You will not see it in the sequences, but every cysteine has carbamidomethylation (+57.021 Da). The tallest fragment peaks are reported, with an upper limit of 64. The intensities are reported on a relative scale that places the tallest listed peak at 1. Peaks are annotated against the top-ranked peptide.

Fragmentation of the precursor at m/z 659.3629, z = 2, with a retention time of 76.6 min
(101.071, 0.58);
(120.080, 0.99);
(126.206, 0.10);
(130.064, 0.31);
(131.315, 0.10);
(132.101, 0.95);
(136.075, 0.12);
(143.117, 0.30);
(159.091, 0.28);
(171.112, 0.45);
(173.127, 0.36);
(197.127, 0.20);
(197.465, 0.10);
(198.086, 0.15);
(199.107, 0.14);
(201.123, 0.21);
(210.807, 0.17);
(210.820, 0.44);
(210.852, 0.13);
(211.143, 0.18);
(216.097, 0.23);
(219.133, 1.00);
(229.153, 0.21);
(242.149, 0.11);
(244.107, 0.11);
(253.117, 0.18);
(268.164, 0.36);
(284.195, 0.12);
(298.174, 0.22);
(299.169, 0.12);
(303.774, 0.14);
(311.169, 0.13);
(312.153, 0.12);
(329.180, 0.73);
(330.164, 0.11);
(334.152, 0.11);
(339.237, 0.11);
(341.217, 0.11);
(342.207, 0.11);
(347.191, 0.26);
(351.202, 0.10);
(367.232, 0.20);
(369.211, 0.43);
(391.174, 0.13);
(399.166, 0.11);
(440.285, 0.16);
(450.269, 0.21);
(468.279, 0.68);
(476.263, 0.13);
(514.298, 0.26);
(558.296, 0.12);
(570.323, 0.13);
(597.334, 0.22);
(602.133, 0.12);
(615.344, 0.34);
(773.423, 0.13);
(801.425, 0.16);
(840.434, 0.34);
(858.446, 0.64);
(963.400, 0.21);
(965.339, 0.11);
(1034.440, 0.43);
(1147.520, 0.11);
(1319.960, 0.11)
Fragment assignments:
y1 +L	132.101
y2 +S	219.133
y3 +Q	347.191
b2 +TP	199.107
b3 +V	298.174
b4 +A	369.211
b5 +V	468.279
b6 +F	615.344
b7 +W	801.425
b8 +G	858.446
y2-18	201.123
y3-18	329.180
y3-17	330.164
b4-18	351.202
b5-18	450.269
b6-18	597.334
b8-18	840.434
a2	171.112
a4	341.217
a5	440.285
internal PV	197.127
internal QS-18	198.086
internal QS	216.097
internal IQ	242.149
internal WG	244.107
internal PVA	268.164
internal GIQ	299.169
internal FW	334.152
internal PVAV	367.232
internal FWG	391.174
internal PVAVF	514.298
immonium Q	101.071
immonium F	120.080
immonium W	159.091
Match: TPVAVFWGIQSL (99%)
Chemical formula: C64H96N14O16; Precursor error: -1.2 ppm; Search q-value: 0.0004; Protein match: beta-N-acetylhexosaminidase (LOC116300351, A0A6P8IF06); Neutral mass: 1316.711 Da; Residues whose order the peaks leave open: T1-P2

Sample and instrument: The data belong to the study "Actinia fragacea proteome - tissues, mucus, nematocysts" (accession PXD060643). The sample derives from Actinia fragacea. Recorded for this sample: extract: SDT buffer protein extract, trypsin digest. Proteins were proteolysed with trypsin. Instrument: Q Exactive HF (fragmentation by HCD).